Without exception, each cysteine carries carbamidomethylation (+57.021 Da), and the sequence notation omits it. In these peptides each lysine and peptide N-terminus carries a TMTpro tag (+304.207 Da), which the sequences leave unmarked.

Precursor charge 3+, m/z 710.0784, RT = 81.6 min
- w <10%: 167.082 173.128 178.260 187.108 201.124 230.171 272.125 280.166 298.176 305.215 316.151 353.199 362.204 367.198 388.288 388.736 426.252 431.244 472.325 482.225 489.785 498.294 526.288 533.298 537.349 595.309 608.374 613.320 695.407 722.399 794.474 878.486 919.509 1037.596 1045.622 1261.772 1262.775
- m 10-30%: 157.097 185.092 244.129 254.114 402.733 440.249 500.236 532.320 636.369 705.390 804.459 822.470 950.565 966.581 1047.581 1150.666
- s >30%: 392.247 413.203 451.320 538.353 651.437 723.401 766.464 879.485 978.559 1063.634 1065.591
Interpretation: SPFSVGVSPSLDLSK
Confidence: secure
Calculated monoisotopic mass: 2127.2073 Da
Matched intensity: 85%
Cleavages seen: 12 of 14
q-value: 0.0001
Neutral mass: 2127.213 Da
Residues the ladder does not order: P2-F3, S10-L11
Assigned peaks: internal VG (157.10) | internal SP-H2O (167.08) | internal SL-CO (173.13) | internal SP (185.09) | internal SV (187.11) | internal SL (201.12) | internal SVG (244.13) | internal SPS-H2O (254.11) | internal SPS (272.13) | internal PSL-H2O (280.17) | internal PSL (298.18) | cleaved tag (305.22) | internal SLD (316.15) | b1+ (392.25) | internal PSLD (413.20) | y1+ (451.32) | y12+++ (498.29) | internal PSLDL (526.29) | y7++ (532.32) | y2+ (538.35) | a3+ (608.37) | internal PSLDLS (613.32) | b3+ (636.37) | y3+ (651.44) | a4+ (695.41) | b4-H2O+ (705.39) | b4+ (723.40) | y4+ (766.46) | a5+ (794.47) | b5-H2O+ (804.46) | b5+ (822.47) | b6+ (879.49) | a7+ (950.57) | y6+ (966.58) | b7+ (978.56) | a8+ (1037.60) | y7-H2O+ (1045.62) | b8-H2O+ (1047.58) | y7+ (1063.63) | b8+ (1065.59) | y8+ (1150.67)

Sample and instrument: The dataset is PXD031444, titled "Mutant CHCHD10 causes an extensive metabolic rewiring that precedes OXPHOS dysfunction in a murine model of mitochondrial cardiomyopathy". Material from Mus musculus was analysed. Sample conditions: material: heart. Digestion was done with trypsin. Fragment spectra were generated by HCD and measured on Orbitrap Fusion Lumos.